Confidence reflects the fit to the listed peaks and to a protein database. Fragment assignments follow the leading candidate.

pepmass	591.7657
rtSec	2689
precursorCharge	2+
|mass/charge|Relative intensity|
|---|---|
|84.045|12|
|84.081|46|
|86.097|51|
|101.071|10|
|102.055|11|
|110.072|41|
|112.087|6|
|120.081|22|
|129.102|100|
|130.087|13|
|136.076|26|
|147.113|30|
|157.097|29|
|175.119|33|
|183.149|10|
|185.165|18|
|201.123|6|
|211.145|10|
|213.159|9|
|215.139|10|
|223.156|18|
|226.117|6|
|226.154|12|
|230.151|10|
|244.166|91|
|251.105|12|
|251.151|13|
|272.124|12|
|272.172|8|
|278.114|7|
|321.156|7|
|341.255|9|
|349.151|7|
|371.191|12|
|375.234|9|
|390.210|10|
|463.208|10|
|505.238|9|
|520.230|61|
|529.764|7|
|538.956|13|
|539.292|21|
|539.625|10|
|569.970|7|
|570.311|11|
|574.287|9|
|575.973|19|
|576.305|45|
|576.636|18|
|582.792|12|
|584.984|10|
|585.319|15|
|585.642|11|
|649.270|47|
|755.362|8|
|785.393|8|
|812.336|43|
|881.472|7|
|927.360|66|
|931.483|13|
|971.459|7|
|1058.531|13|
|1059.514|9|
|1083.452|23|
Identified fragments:
ion	m/z
y1+ +R	175.119
y4+ +GGC(pam)	463.208
y5+ +G	520.230
y6+ +E	649.270
y7+ +Y	812.336
y8+ +D	927.360
y10+ +GV	1083.452
b2+ +VG	157.097
b4+ +VD	371.191
a2+	129.102
internal GVD	272.124
E-H2O immonium	84.045
E immonium	102.055
R-NH3 immonium	112.087
Y immonium	136.076
Peptide: VGVDYEGGGC(pam)R, probability 70%
Neutral mass: 1181.517 Da

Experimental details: Sample from Homo sapiens. Recorded for this sample: material: cells; extract: anti-Flag immunoprecipitation. Proteins were digested with trypsin. Mass spectrometer Q Exactive HF, fragmentation HCD.